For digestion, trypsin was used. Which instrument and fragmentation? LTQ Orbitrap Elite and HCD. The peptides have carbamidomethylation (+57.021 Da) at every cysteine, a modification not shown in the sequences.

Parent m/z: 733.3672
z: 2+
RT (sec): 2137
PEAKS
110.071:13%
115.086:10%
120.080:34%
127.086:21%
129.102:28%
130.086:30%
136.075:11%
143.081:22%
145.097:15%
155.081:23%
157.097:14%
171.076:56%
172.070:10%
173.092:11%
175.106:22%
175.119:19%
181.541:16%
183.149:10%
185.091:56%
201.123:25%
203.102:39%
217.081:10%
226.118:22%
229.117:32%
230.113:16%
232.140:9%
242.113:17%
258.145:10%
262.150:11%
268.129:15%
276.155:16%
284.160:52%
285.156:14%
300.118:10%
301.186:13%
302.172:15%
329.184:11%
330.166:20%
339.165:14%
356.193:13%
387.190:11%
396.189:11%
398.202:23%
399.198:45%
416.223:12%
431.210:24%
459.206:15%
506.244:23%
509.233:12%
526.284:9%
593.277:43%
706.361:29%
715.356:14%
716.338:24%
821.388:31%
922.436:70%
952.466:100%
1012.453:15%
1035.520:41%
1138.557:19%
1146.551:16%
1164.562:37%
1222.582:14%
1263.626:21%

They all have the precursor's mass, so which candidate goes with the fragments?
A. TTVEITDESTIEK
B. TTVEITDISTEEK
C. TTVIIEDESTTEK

Choice B (TTVEITDISTEEK).

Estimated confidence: 99%
Peak identities:
ion	m/z
y1-H2O	129.102
y1-NH3	130.086
a2	175.106
b2-H2O	185.091
internal-TV	201.123
b2	203.102
internal-TD	217.081
internal-VE	229.117
y2-H2O	258.145
y2	276.155
b3-H2O	284.160
b3	302.172
internal-TVE	330.166
y3-H2O	387.190
b4	431.210
internal-EITD	459.206
y4	506.244
b5-H2O	526.284
y5	593.277
y6	706.361
y7	821.388
y8	922.436
y9	1035.520
y10-H2O	1146.551
y10	1164.562
y11	1263.626